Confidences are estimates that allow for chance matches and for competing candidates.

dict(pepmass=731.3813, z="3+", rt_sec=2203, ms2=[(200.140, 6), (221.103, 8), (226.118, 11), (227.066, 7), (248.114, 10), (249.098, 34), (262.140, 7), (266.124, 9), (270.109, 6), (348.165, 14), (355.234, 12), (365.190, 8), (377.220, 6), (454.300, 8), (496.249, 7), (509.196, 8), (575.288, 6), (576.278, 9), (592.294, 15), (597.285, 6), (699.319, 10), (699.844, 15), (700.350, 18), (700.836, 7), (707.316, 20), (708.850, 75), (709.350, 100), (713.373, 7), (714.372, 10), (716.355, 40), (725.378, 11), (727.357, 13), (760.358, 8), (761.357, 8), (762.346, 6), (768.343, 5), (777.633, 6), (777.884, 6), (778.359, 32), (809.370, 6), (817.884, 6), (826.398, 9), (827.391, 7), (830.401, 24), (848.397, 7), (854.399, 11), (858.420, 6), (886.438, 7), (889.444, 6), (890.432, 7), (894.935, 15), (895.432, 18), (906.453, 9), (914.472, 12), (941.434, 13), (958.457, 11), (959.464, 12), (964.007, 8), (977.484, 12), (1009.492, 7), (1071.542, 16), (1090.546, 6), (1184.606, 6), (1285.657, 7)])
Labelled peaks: 716.355 is y6, 830.401 is y7, 958.457 is y8, 1071.542 is y9, 1285.657 is y11, 914.472 is y16++, 964.007 is y17++, 266.124 is b2, 365.190 is b3, 699.319 is y6-NH3, 941.434 is y8-NH3, 248.114 is b2-H2O, 249.098 is b2-NH3, 348.165 is b3-NH3, 575.288 is b5-H2O, 576.278 is b5-NH3, 761.357 is b7-H2O, 762.346 is b7-NH3, 889.444 is b8-H2O, 890.432 is b8-NH3, 496.249 is b9-NH3++, 886.438 is b16-H2O++, 725.378 is precursor-H2O+++, 355.234 is int(IIQ), 959.464 is y8 isotope
Suggested sequence: QHVIDGEKTIIQNPTDQQK
Certainty: 90%
Modified residues: none; Chemical formula: C93H154N28O33; Precursor error: -0.6 ppm; Bond coverage: 7 of 18; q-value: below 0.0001; Protein: Proliferation-associated protein 2G4 (Pa2g4, P50580); Species: Mus musculus; Observed mass: 2191.122 Da

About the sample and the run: Organism of origin: Mus musculus. Experimental condition: strain: NRAS-mutated mouse melanoma cells; material: cultured melanoma cells; medium: HAM F-12 with 10% fetal bovine serum; extract: anti-ARAF immunoprecipitation, on-bead tryptic digest. Protease for the digest: trypsin. Instrument and fragmentation method: Q Exactive HF-X, HCD.